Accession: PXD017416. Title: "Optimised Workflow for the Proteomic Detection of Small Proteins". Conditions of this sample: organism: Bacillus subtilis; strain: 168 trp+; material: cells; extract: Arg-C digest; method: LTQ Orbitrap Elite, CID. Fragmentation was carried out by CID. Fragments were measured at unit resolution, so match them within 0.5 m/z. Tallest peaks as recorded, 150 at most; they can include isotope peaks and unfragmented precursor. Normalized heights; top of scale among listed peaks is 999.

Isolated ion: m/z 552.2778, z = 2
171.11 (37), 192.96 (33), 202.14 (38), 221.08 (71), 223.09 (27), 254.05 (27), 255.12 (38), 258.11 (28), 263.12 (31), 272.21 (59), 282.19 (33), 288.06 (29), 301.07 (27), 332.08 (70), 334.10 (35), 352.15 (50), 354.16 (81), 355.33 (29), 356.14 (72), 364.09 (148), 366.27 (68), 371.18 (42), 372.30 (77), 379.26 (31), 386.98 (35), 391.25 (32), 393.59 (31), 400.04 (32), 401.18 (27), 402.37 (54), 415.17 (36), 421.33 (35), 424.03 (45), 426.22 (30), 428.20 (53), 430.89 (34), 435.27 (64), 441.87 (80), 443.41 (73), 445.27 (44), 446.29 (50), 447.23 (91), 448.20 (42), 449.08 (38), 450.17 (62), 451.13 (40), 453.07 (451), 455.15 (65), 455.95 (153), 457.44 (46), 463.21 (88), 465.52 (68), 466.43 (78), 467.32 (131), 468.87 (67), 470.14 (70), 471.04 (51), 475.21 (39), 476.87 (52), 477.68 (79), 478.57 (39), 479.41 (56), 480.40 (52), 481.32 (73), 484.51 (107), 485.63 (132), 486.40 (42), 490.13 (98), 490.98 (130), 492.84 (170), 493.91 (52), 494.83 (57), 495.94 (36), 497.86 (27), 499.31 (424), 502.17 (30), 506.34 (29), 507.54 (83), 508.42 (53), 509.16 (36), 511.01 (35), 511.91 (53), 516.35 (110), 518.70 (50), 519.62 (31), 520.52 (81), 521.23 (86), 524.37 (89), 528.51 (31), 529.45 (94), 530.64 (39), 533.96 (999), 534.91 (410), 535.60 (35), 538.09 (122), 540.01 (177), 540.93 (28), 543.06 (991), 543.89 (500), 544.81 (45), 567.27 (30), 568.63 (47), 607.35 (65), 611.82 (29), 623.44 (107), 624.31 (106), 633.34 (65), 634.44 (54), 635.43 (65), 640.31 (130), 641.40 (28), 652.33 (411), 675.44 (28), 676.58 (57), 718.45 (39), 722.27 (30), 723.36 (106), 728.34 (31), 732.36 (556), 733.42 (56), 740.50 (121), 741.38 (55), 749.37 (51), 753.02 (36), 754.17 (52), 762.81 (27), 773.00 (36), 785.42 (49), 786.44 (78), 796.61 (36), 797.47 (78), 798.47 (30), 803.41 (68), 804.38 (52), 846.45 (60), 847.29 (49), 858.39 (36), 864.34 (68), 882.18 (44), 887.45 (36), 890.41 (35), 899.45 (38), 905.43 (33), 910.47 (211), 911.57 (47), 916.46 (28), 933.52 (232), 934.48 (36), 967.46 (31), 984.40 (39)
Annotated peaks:
  364.09 y3
  520.52 y4
  732.36 y6
  846.45 y7
  933.52 y8
  467.32 y8++
  171.11 b2
  258.11 b3
  372.30 b4
  740.50 b7
  492.84 b9++
  354.16 b4-H2O
  723.36 b7-NH3
  543.06 prec-H2O++
  733.42 y6 isotope
  741.38 b7 isotope
  934.48 y8 isotope
Interpretation: AVSNPDRPFT, probability 99%
Share of listed intensity explained: 22%